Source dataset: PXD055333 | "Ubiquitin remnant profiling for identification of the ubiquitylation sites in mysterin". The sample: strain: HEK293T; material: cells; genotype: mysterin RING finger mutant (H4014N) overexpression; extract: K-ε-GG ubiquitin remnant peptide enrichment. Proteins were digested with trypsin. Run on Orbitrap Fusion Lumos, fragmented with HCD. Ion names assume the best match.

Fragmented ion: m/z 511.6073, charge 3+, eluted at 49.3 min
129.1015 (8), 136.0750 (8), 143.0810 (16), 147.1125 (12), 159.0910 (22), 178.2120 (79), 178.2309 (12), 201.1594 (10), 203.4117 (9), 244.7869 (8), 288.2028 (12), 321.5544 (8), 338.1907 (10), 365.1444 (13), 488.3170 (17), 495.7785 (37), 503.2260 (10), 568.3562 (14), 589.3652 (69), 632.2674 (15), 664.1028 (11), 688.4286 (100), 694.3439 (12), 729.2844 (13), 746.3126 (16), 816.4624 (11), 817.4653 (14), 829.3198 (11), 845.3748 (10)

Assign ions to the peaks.
129.1015 (y1-H2O) | 147.1125 (y1) | 159.0910 (imm(W)) | 488.3170 (y3) | 589.3652 (y4) | 632.2674 (b5) | 688.4286 (y5) | 729.2844 (b6-NH3) | 746.3126 (b6) | 845.3748 (b7)

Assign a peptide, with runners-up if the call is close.
WSETQNVVTK(+114.04)VK
Match confidence: 0.98

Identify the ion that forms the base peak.
Peak at m/z 688.4286, assigned y5: the last 5 residues (VTKVK), charge 1+.

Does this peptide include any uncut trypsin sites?
The peptide contains none.

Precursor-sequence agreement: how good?
Error +0.4 ppm vs. calculated m/z 511.6071.

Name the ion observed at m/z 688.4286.
That peak, m/z 688.4286, is y5: the last 5 residues (VTKVK), charge 1+.